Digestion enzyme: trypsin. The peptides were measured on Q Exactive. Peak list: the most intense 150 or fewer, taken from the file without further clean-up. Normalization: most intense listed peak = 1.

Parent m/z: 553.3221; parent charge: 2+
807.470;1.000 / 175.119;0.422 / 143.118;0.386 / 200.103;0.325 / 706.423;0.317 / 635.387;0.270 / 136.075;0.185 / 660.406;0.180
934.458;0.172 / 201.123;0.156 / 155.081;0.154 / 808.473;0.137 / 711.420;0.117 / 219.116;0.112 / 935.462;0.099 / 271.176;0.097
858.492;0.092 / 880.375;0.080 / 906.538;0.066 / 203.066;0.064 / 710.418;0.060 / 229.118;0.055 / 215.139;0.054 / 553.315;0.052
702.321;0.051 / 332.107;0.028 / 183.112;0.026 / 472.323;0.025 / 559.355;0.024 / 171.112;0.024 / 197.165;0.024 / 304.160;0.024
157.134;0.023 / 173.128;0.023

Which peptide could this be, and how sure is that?
AGAVTAYALIR (0.99)

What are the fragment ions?
y1 +R (175.119), y4 +ALI (472.323), y5 +Y (635.387), y6 +A (706.423), y7 +T (807.470), y8 +V (906.538), b3 +AGA (200.103), y2-NH3 (271.176), internal AV-CO (143.118), internal AV (171.112), internal VT-CO (173.128), internal VT-H2O (183.112), internal VT (201.123), imm. Y (136.075), y7 M+1 (808.473)